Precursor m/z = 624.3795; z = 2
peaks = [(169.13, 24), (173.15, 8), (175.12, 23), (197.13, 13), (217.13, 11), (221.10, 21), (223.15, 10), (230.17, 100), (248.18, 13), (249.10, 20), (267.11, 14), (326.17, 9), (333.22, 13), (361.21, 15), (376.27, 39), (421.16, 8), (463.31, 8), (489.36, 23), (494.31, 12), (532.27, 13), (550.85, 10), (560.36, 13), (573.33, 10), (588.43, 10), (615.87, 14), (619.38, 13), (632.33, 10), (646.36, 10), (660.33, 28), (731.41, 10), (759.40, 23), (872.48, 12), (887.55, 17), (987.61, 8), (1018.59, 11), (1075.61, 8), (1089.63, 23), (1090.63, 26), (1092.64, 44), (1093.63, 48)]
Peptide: [TMT6plex]-MGNQVLK[TMT6plex], probability 98%
Elemental formula: C49[13C]8H100N12[15N]2O14S | Theoretical neutral mass: 1246.7473 Da | Cleavages seen: 5 of 6 | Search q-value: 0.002 | Source protein: X-ray repair cross-complementing protein 5 (XRCC5, P13010) | Protein positions: 357-363 | Neutral mass: 1246.744 Da | Cleavage: one end was not made by the enzyme
Interpreted peaks: 230.17 whole tag, 333.22 a1, 361.21 b1, 376.27 y1, 489.36 y2, 532.27 b3, 588.43 y3, 615.87 precursor-NH3++, 632.33 a4, 660.33 b4, 731.41 a5, 759.40 b5, 872.48 b6, 887.55 y6

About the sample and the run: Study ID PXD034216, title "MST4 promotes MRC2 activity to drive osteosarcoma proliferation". The sample material stems from Homo sapiens. Sample conditions: strain: SaOS-2; material: osteosarcoma cells; tmt mix: MST4 overexpression and empty vector control, three replicates each. Enzyme: trypsin. The mass spectrometer used was Orbitrap Fusion, with HCD as the fragmentation method.